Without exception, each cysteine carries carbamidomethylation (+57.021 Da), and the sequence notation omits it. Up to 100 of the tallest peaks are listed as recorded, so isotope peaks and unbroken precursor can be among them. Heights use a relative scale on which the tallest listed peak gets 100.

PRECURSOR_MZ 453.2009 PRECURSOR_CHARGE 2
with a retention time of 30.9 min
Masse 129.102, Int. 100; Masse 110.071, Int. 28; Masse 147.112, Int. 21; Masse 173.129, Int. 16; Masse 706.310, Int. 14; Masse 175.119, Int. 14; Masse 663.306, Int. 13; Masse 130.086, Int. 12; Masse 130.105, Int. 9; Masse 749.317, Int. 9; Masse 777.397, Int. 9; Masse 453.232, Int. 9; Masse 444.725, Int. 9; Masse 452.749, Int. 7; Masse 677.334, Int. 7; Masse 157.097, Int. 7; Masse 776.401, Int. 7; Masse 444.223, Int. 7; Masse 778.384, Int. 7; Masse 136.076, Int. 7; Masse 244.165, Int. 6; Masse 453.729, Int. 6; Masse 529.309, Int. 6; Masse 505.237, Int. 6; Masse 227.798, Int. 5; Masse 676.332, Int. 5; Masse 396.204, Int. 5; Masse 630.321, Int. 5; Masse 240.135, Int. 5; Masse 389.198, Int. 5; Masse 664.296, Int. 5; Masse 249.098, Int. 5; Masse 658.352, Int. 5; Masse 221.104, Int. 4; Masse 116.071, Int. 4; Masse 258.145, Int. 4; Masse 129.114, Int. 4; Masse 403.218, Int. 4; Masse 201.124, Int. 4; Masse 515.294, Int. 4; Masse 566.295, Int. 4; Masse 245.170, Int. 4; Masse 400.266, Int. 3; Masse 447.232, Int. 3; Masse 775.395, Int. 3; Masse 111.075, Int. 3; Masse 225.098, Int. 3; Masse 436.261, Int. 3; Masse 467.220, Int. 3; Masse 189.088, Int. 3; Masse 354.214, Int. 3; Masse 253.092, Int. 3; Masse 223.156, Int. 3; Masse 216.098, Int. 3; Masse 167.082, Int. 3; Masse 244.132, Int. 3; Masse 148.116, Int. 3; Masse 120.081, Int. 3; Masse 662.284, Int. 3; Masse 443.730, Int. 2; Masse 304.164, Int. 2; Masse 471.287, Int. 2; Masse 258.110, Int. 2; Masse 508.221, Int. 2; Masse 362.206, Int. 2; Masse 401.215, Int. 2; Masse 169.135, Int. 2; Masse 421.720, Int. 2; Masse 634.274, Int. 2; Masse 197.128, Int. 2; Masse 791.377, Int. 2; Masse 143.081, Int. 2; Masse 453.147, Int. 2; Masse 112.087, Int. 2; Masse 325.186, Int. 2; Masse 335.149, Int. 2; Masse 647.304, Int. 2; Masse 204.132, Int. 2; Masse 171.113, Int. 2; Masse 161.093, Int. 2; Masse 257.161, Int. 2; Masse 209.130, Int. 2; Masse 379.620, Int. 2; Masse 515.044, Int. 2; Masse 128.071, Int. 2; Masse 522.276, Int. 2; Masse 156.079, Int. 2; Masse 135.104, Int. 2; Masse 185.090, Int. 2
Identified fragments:
* 129.102 = a2
* 175.119 = y1
* 130.105 = a2 isotope
* 157.097 = b2
* 505.237 = y5
* 129.114 = Imm-R
* 216.098 = int(SGA)
* 244.132 = a3
* 634.274 = y6
* 112.087 = Imm-R-NH3
ID: GVDESGADR
Match confidence: good
Mods: none
Elemental formula: C34H56N12O17
Calculated mass: 904.3886 Da
Intensity explained: 28%
From protein: Heat shock 70 kDa protein 14 (Hspa14, Q99M31)
Order taken from the database: G1-V2, S5-D8

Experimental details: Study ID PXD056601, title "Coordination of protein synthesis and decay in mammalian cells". Biological source: Mus musculus. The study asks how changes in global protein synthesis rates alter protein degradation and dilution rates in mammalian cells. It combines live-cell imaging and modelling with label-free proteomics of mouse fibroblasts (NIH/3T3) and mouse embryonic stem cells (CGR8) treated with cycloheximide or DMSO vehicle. Digestion of the proteins employed trypsin. Note that the data were acquired on Orbitrap Exploris 480 with HCD fragmentation.